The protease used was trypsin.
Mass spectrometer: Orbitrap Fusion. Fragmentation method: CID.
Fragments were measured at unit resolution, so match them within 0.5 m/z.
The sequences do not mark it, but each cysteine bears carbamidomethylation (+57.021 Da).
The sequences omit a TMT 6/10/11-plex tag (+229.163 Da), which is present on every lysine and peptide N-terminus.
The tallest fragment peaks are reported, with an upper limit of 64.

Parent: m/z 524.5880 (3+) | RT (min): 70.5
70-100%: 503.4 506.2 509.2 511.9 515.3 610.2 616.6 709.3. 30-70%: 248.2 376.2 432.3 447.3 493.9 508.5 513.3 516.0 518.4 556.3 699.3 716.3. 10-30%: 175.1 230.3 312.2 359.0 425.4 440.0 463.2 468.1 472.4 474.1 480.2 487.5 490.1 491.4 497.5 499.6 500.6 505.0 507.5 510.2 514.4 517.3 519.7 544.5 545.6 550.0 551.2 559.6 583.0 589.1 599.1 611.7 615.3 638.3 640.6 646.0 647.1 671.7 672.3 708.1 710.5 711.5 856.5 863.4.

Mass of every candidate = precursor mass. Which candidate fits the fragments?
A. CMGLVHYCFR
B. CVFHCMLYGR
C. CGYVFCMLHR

C fits best.

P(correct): 0.99
Explained peaks: y1+ at 175.1, y2+ at 312.2, y3+ at 425.4, y6++ at 432.3, b2+ at 447.3, b6++ at 509.2, y4+ at 556.3, b3+ at 610.2, b9++ at 699.3, b4+ at 709.3, b4+ isotope at 710.5, y5+ at 716.3, b5+ at 856.5, y6+ at 863.4